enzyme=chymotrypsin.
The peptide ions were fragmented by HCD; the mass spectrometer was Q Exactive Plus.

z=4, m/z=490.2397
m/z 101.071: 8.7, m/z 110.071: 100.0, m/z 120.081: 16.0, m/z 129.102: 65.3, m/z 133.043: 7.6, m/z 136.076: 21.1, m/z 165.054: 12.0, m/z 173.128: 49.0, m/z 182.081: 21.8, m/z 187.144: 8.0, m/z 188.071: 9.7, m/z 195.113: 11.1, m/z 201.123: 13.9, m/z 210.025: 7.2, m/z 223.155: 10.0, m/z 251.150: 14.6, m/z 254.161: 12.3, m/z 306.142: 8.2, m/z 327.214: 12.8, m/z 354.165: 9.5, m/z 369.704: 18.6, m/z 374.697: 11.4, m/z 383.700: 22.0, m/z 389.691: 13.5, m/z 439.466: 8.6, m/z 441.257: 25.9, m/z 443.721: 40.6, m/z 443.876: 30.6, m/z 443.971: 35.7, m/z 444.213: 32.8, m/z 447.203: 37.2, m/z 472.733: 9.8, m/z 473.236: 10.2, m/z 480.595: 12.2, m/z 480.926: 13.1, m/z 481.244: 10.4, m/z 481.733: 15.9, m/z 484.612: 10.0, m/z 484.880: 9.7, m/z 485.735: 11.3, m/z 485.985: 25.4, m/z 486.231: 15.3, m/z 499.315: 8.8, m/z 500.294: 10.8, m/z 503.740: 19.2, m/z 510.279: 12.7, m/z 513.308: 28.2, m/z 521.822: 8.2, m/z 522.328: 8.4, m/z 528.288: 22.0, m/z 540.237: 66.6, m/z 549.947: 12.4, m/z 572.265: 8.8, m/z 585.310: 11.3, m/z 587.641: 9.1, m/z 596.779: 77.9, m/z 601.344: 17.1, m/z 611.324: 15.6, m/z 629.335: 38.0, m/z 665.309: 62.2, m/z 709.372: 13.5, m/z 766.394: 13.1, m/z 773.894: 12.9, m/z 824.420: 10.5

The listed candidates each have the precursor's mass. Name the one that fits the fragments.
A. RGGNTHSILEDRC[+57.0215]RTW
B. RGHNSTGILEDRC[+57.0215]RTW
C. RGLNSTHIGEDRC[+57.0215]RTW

Pick C, RGLNSTHIGEDRC[+57.0215]RTW.

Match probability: 99%
Assignments:
306.142,y2 +TW
389.691,y5^2 +RC[+57.0215]R
447.203,y6^2 +D
540.237,y8^2 +GE
596.779,y9^2 +I
665.309,y10^2 +H
443.876,y10^3
327.214,b3 +RGL
441.257,b4 +N
528.288,b5 +S
629.335,b6 +T
766.394,b7 +H
383.700,b7^2
510.279,b5-18
611.324,b6-18
374.697,b7-18^2
500.294,a5
601.344,a6
485.735,prec-18^4
485.985,prec-17^4
223.155,internal HI-28
251.150,internal HI
473.236,internal RC[+57.0215]R
110.071,imm H
133.043,imm C(cam)
444.213,y10^3 M+1
486.231,prec-17^4 M+1